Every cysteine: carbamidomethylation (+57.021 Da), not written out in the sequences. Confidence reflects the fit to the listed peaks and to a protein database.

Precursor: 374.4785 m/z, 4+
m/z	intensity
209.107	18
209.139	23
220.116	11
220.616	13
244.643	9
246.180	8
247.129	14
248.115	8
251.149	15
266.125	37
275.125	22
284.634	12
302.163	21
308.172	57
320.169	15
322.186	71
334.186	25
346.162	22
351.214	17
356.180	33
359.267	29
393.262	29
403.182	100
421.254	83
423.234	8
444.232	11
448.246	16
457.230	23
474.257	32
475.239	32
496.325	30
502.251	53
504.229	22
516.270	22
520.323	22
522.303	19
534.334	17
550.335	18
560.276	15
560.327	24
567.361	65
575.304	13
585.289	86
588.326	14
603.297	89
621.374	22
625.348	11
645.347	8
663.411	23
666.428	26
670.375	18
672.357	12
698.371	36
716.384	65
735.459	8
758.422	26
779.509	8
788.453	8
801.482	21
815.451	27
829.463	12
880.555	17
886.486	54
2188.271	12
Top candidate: LGAHHVTLVAHLVK 99%
Modified residues: none; Molecular formula: C69H115N21O16; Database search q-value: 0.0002; Source protein: FIGNL1-interacting regulator of recombination and mitosis (Firrm, Q3TQQ9); Protein's organism: Mus musculus; Order not fixed by the main ion series: L1-H5, V13-K14
Identified fragments: 403.182 (GAHH internal), 421.254 (LVAH internal), 322.186 (AHL internal), 716.384 (b7), 567.361 (y5), 308.172 (b6++), 266.125 (GAH internal), 698.371 (b7-H2O), 475.239 (HHVT internal), 496.325 (y4), 359.267 (y3), 666.428 (y6), 516.270 (b5), 346.162 (AHH internal), 550.335 (y5-NH3), 880.555 (y8), 829.463 (b8), 246.180 (y2), 779.509 (y7)

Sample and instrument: The sample was sourced from Mus musculus. Conditions of this sample: treatment: proximity-dependent biotinylation of Lima1 interactors; extract: anti-biotin antibody enrichment of biotinylated peptides. Digestion was done with trypsin. Instrument | timsTOF Pro. Where isotope peaks gave a fragment's charge, it was converted to its singly charged m/z.